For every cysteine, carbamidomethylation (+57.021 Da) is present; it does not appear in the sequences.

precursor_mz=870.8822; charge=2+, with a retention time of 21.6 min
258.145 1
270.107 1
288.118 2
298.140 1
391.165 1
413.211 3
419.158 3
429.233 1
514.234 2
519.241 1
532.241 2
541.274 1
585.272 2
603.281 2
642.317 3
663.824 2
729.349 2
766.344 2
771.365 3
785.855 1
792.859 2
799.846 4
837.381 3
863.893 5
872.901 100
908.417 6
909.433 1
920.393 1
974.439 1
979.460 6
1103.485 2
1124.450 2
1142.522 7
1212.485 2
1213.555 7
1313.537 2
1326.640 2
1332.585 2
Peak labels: 519.241 is y4; 920.393 is y8; 1124.450 is y10; 429.233 is b4; 298.140 is b3-H2O
Candidates: {"VSELTSGM(ox)NSAEEENK": 0.90}
Modified residues: oxidation on M8 | Monoisotopic mass: 1739.7520 Da | Precursor error: -1.2 ppm | Matched intensity: 4% | Bonds covered: 4 of 15 | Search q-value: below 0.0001

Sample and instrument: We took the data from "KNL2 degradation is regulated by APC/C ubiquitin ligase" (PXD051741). Organism of origin: Arabidopsis thaliana. Experimental condition: extract: IgG bead affinity purification, in-gel tryptic digest. Protein digestion was performed with trypsin. The instrument in this experiment was maXis.